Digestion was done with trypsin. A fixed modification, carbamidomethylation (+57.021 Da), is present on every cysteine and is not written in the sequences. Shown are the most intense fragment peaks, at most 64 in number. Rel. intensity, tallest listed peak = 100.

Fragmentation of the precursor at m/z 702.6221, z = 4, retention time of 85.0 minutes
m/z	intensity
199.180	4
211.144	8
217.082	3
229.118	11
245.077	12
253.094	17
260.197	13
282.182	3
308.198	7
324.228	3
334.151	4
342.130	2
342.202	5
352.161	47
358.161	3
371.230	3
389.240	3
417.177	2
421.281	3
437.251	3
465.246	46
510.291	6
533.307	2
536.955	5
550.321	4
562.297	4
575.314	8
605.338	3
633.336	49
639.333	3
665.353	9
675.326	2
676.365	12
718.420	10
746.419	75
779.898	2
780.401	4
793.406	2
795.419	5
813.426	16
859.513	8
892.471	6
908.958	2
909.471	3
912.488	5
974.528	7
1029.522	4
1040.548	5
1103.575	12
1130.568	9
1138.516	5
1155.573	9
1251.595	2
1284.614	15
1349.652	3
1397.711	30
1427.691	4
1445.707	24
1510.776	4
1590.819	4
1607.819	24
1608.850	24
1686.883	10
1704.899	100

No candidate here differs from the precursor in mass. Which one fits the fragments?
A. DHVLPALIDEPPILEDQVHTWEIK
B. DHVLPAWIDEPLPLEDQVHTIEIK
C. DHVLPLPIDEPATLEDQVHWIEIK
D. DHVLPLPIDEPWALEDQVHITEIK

The peptide is DHVLPALIDEPPILEDQVHTWEIK (A). Totals of matched b and y ions: 22 for A, 7 for B, 7 for C and 6 for D.

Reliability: high, 99%
Ion assignments: {"211.144": "int LP", "217.082": "int DE-CO", "229.118": "int ID", "245.077": "int DE", "253.094": "b2", "260.197": "y2", "282.182": "int LPA", "308.198": "int PPI", "324.228": "int PIL", "334.151": "b3-H2O", "342.130": "int DEP", "342.202": "int LID", "352.161": "b3", "358.161": "int IDE", "371.230": "y3-H2O", "389.240": "y3", "417.177": "int TWE", "421.281": "int PPIL", "437.251": "a4", "465.246": "b4", "510.291": "int PALID", "550.321": "int PPILE", "562.297": "b5", "575.314": "y4", "605.338": "a6", "633.336": "b6", "639.333": "int PALIDE", "665.353": "int PPILED", "676.365": "y5", "718.420": "a7", "746.419": "b7", "795.419": "y6-H2O", "813.426": "y6", "859.513": "b8", "908.958": "y15-NH3++", "912.488": "y7", "974.528": "b9", "1040.548": "y8", "1103.575": "b10", "1155.573": "y9", "1284.614": "y10", "1397.711": "y11", "1510.776": "y12", "1590.819": "y13-NH3", "1607.819": "y13", "1686.883": "y14-H2O", "1704.899": "y14"}